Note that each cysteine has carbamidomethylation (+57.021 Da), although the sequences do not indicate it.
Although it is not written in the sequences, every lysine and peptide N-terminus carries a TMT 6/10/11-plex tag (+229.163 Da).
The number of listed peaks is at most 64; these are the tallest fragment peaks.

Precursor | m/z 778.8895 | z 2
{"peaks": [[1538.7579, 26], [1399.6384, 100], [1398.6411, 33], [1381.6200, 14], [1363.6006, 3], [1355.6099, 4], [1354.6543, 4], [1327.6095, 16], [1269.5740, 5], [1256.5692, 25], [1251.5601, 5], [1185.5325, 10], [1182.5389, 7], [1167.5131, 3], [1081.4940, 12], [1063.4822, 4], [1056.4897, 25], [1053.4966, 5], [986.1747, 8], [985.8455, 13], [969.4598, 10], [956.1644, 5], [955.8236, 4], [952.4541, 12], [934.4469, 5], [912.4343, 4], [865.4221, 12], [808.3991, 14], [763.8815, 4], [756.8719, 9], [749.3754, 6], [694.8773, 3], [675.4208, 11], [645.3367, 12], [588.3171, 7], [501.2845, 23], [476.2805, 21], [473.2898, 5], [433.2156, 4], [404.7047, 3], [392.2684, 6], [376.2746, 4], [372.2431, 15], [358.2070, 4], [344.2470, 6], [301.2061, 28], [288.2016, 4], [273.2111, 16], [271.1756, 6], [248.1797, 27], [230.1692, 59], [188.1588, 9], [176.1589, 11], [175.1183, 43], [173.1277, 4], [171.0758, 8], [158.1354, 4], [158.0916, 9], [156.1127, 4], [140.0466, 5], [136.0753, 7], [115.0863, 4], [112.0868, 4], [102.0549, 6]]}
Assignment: AAESGYGSETSLR
Est. probability: 99%
Mods: only the fixed ones
Chemical formula: C62[13C]4H106N17[15N]O25
Monoisotopic mass: 1555.7681 Da
Cleavages seen: 12 of 12
Taxon: Nematostella vectensis
Residues the ladder does not order: none
Peak annotations: 102.0549 [imm(E)]; 112.0868 [imm(R-NH3)]; 136.0753 [imm(Y)]; 158.0916 [y1-NH3]; 175.1183 [y1]; 230.1692 [cleaved tag]; 271.1756 [y2-NH3]; 273.2111 [a1]; 288.2016 [y2]; 301.2061 [b1]; 344.2470 [a2]; 358.2070 [y3-NH3]; 372.2431 [b2]; 473.2898 [a3]; 476.2805 [y4]; 501.2845 [b3]; 588.3171 [b4]; 645.3367 [b5]; 749.3754 [y7]; 808.3991 [b6]; 865.4221 [b7]; 912.4343 [y8]; 934.4469 [b8-H2O]; 952.4541 [b8]; 969.4598 [y9]; 1053.4966 [a9]; 1056.4897 [y10]; 1063.4822 [b9-H2O]; 1081.4940 [b9]; 1167.5131 [y11-H2O]; 1182.5389 [b10]; 1185.5325 [y11]; 1251.5601 [b11-H2O]; 1256.5692 [y12]; 1269.5740 [b11]

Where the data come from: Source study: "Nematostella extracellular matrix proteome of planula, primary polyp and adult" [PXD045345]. The sample was obtained from Nematostella vectensis. Sample conditions: material: decellularized mesoglea (extracellular matrix). Protease for the digest: trypsin. Instrument used: Q Exactive.